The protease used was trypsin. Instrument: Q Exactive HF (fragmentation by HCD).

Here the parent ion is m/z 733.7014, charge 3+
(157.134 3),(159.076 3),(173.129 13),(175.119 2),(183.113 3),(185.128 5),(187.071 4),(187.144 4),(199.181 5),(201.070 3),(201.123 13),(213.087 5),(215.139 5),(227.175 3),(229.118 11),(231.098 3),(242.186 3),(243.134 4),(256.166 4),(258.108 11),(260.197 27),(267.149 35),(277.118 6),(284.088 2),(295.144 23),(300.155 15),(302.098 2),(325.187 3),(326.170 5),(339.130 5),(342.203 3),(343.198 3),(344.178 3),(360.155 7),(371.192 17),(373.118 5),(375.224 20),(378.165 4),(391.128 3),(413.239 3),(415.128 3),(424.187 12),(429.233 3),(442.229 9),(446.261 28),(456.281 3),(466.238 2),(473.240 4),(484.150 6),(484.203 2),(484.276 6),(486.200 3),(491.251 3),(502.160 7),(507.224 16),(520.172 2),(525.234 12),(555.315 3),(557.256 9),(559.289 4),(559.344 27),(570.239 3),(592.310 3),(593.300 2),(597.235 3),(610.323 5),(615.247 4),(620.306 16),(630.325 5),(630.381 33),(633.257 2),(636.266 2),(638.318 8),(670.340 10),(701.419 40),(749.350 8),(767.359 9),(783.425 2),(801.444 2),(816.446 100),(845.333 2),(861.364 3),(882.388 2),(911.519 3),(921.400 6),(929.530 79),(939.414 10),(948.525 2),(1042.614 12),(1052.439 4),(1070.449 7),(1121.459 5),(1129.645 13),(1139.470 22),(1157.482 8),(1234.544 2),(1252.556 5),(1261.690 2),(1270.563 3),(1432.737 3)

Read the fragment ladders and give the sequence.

Precursor at m/z 733.7014 and 3+, hence neutral mass 2198.082 Da.

y series read C-terminus first; origin at water plus a proton (19.018):
y2 260.197: +241.179 = a gap that may be K + L/I (this step gives no order)
y3 375.224: +115.027 = D
y4 446.261: +71.037 = A
y5 559.344: +113.083 = L/I
y6 630.381: +71.037 = A
y7 701.419: +71.038 = A
y8 816.446: +115.027 = D
y9 929.530: +113.084 = L/I
y10 1042.614: +113.084 = L/I
y11 1129.645: +87.031 = S
y? 1432.737: +303.092 = an unread stretch
From the final y ion to the whole peptide (MH+): 766.35 = an unread stretch

Stepping through the b ions from the N-terminus, beginning from a proton (1.007):
b2 295.144: +294.137 = maybe F + F
b3 424.187: +129.043 = E
b4 525.234: +101.047 = T
b5 638.318: +113.084 = L/I
b6 767.359: +129.041 = E
b7 882.388: +115.029 = maybe D
b8 939.414: +57.026 = G
b9 1070.449: +131.035 = M
b10 1157.482: +87.033 = S
b11 1270.563: +113.081 = L/I

Result: [294.137 Da]ETLE[115.029 Da]GMSLLDAALAD[241.179 Da], incomplete where a mass is shown. Read L as L or I.

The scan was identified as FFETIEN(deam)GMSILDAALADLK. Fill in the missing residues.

- FF: calculated 294.137, observed 294.137
- N(deam): calculated 115.027, observed 115.029
- LK: calculated 241.179, observed 241.179
Total: 2198.082 Da calculated, 2198.082 Da from the precursor.

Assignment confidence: very strong, 99%
Ions assigned:
  157.134 internal AL-CO
  159.076 internal DA-CO
  173.129 internal SI-CO
  183.113 internal SI-H2O
  185.128 internal AL
  187.071 internal DA
  187.144 internal TI-CO
  199.181 internal IL-CO
  201.123 internal SI
  213.087 internal ET-H2O
  215.139 internal TI
  227.175 internal IL
  229.118 internal LD
  231.098 internal ET
  242.186 y2-H2O
  243.134 internal IE
  256.166 internal AAL
  258.108 internal DAA
  260.197 y2
  267.149 a2
  277.118 internal FE
  284.088 internal EN(deam)G-H2O
  295.144 b2
  300.155 internal LDA
  302.098 internal EN(deam)G
  342.203 internal ILD
  360.155 internal FET-H2O
  371.192 internal LDAA
  375.224 y3
  378.165 internal FET
  391.128 internal N(deam)GMS
  413.239 internal ILDA
  424.187 b3
  429.233 y4-NH3
  446.261 y4
  491.251 internal FETI
  507.224 b4-H2O
  525.234 b4
  559.344 y5
  610.323 a5
  620.306 b5-H2O
  630.381 y6
  638.318 b5
  701.419 y7
  749.350 b6-H2O
  767.359 b6
  816.446 y8
  882.388 b7
  911.519 y9-H2O
  921.400 b8-H2O
  929.530 y9
  939.414 b8
  1042.614 y10
  1052.439 b9-H2O
  1070.449 b9
  1129.645 y11
  1139.470 b10-H2O
  1157.482 b10
  1252.556 b11-H2O
  1270.563 b11
  1432.737 y14